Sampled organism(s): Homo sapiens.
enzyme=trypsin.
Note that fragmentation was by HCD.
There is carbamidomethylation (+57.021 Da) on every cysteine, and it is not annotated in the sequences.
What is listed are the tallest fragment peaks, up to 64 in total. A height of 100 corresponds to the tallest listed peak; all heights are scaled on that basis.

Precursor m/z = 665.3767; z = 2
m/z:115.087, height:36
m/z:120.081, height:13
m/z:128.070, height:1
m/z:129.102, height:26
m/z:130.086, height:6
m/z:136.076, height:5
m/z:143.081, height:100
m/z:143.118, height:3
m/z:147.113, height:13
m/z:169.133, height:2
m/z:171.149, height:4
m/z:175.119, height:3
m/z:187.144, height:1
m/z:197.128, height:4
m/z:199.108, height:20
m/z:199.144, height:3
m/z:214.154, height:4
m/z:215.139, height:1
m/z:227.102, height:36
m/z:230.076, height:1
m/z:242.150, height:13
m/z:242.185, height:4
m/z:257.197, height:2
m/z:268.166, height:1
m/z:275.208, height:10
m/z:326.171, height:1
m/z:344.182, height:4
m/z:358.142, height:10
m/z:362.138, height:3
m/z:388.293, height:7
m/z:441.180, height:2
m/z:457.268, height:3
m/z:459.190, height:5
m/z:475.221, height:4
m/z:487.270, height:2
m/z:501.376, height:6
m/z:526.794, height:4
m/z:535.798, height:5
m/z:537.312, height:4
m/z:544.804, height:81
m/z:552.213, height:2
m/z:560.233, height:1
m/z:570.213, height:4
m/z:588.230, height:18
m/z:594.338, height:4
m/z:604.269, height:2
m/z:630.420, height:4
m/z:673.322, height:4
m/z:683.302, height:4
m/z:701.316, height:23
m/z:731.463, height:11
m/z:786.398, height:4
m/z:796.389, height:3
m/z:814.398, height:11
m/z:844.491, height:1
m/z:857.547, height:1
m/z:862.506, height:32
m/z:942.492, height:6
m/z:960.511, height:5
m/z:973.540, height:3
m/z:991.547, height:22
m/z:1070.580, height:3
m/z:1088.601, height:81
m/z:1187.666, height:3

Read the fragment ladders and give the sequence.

Precursor at m/z 665.3767 and 2+, hence neutral mass 1328.739 Da.

y series, C-terminal residue first, counted from water plus a proton (19.018):
y1 147.113: +128.095 = K
y2 275.208: +128.095 = K
y3 388.293: +113.085 = L/I
y4 501.376: +113.083 = L/I
y5 630.420: +129.044 = E
y6 731.463: +101.043 = T
y7 862.506: +131.043 = M
y8 991.547: +129.041 = E
y9 1088.601: +97.054 = P
y10 1187.666: +99.065 = V
Step from the final y ion to the whole peptide (MH+): 142.08 = tentatively A + A

b series | from N-terminus | start H+ (1.007):
b(n) 143.081: +142.074 = tentatively A + A
b(n) 242.150: +99.069 = V

What the steps support is [gap 142.074]VPEMTELLKK; they leave the rest open. Mass does not tell L from I, so L stands for either.

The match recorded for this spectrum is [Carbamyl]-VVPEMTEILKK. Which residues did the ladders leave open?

142.074 = [Carbamyl]-V (calculated 142.074)
Whole peptide: calculated 1328.737 Da, measured 1328.739.

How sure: 99%
Peaks accounted for:
a1 115.087
y1-H2O 129.102
y1-NH3 130.086
b1 143.081
y1 147.113
internal-VP-CO 169.133
internal-VP 197.128
internal-PE-CO 199.108
a2 214.154
internal-PE 227.102
b2 242.150
internal-LK 242.185
y2-H2O 257.197
y2 275.208
internal-VPE 326.171
internal-TEI 344.182
internal-PEM 358.142
internal-EMT 362.138
y3 388.293
internal-TEIL 457.268
internal-PEMT 459.190
internal-MTEI 475.221
y8-H2O 2+ 487.270
y4 501.376
y9-H2O 2+ 535.798
y9 2+ 544.804
internal-PEMTE 588.230
y10 2+ 594.338
y5 630.420
internal-PEMTEI 701.316
y6 731.463
y7-H2O 844.491
y7 862.506
y8-H2O 973.540
y8 991.547
y9 1088.601
y10 1187.666